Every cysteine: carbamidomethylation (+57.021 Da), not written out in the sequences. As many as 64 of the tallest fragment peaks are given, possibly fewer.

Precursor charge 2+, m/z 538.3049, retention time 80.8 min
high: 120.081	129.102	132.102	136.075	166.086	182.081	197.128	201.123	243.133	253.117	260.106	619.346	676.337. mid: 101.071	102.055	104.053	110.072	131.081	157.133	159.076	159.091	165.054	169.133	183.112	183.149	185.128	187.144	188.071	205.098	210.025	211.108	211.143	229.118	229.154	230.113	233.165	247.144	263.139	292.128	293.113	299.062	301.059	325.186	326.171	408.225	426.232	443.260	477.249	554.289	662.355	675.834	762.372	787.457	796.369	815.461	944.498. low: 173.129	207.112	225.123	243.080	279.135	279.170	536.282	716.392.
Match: KVEVYPVEL
Match confidence: 0.98
Calculated monoisotopic mass: 1074.5961 Da | Precursor mass error: -0.8 ppm | Intensity explained: 24% | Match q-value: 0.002 | Protein match: Ubiquitin carboxyl-terminal hydrolase 11 (USP11, P51784) | Location: 191-199 | Precursor neutral mass: 1074.595 Da | Termini: one end was not made by the enzyme
Fragment matches:
y2-18 243.133
immonium Y 136.075
y1 132.102
b5 619.346
immonium E 102.055
b7 815.461
b2-17 211.143
int(PVE) 326.171
b8 944.498
b6 716.392

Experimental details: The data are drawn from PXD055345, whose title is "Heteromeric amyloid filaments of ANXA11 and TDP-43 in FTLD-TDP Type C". The biological material was derived from Homo sapiens. Protein digestion was performed with chymotrypsin. Note that the data were acquired on Q Exactive Plus with HCD fragmentation.